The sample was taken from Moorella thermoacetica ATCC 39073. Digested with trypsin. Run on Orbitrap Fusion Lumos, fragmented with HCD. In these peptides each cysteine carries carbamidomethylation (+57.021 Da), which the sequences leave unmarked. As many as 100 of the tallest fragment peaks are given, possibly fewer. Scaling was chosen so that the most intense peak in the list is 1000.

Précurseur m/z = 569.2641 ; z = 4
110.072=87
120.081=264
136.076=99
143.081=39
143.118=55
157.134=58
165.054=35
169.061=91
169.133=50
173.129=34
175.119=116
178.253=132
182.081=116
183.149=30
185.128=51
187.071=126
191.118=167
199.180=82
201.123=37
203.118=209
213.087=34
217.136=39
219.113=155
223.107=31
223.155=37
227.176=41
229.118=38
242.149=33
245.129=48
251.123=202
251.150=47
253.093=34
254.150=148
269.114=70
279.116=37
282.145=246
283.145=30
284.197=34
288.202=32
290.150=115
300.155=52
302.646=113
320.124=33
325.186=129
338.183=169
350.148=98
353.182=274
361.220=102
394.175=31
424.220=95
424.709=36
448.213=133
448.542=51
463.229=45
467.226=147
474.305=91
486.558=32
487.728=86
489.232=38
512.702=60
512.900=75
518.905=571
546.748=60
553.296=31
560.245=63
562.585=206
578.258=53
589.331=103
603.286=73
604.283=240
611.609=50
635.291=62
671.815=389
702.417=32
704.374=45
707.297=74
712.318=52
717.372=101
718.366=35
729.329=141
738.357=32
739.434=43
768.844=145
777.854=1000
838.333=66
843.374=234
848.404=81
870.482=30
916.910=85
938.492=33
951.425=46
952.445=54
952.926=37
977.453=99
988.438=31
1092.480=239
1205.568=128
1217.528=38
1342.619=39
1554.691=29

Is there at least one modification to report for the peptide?
No, none to report.

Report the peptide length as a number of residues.
The peptide is 19 residues long.

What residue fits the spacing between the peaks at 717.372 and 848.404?
Here the gap is 131.032, a match for methionine (M) with its residue mass of 131.040.

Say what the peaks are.
y1 +R	175.119
y2 +Y	338.183
y3 +E	467.226
y4 +H	604.283
y4^2	302.646
y5 +L	717.372
y6 +M	848.404
y6^2	424.709
y7 +E	977.453
y7^2	489.232
y8 +D	1092.480
y8^2	546.748
y9 +L	1205.568
y9^2	603.286
y10 +H	1342.619
y10^2	671.815
y10^3	448.213
y11^2 +D	729.329
y11^3	486.558
y12 +P	1554.691
y12^2	777.854
y12^3	518.905
y13^2 +M	843.374
y13^3	562.585
y14^2 +F	916.910
y14^3	611.609
y15^3 +A	635.291
b2 +EG	187.071
b3 +L	300.155
y12-18^2	768.844
b2-18	169.061
b3-18	282.145
b4-18	353.182
b5-18	424.220
int(AA)	143.081
int(LA-28)	157.134
int(LA)	185.128
int(AF-28)	191.118
int(LD-28)	201.123
int(PD)	213.087
int(AF)	219.113
int(HL-28)	223.155
int(LD)	229.118
int(GLA)	242.149
int(FM-28)	251.123
int(HL)	251.150
int(DH)	253.093
int(FM)	279.116
int(AAF)	290.150
int(PDH)	350.148
int(PDHL)	463.229
int(PDHLD)	578.258
int(PDHLDE)	707.297
imm(H)	110.072
imm(F)	120.081
imm(Y)	136.076

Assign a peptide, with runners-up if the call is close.
EGLAAFMPDHLDEMLHEYR, 0.99

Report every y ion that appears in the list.
y1, y2, y3, y4, y5, y6, y7, y8, y9, y10, y11, y12, y13, y14 and y15.

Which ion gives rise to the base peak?
The ion y12^2 accounts for m/z 777.854: the last 12 residues (PDHLDEMLHEYR), charge 2+.

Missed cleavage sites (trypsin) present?
None.

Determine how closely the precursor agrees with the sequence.
Taking 569.2634 as the calculated m/z, the error equals +1.2 ppm.